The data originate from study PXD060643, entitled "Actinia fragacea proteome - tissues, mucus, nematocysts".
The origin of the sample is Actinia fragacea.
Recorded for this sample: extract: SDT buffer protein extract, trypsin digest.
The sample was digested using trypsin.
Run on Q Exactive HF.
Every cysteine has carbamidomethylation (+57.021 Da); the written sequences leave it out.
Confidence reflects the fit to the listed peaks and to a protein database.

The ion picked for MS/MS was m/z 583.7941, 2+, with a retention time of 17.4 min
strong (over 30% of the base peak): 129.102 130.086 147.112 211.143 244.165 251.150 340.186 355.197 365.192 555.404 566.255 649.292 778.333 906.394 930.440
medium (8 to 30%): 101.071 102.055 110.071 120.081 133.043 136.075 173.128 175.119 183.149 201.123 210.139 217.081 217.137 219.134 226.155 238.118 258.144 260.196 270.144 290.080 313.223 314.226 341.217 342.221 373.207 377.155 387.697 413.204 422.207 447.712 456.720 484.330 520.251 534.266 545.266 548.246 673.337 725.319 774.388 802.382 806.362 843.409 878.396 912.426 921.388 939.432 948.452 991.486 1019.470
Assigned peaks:
m/z 930.440: b10-H2O
m/z 365.192: b3
m/z 251.150: b2
m/z 948.452: b10
m/z 110.071: imm. H
m/z 201.123: y2-H2O
m/z 219.134: y2
m/z 774.388: b8
m/z 673.337: b7
m/z 843.409: b9-H2O
m/z 387.697: b8^2
m/z 422.207: b9-H2O^2
Best candidate: IHNPPGGTSSLS
Match confidence: fairly confident, 85%
Other candidates: -
Calculated monoisotopic mass: 1165.5728 Da
Precursor mass error: +0.8 ppm
Matched intensity: 19%
Precursor neutral mass: 1165.574 Da
Specificity: one end was not made by the enzyme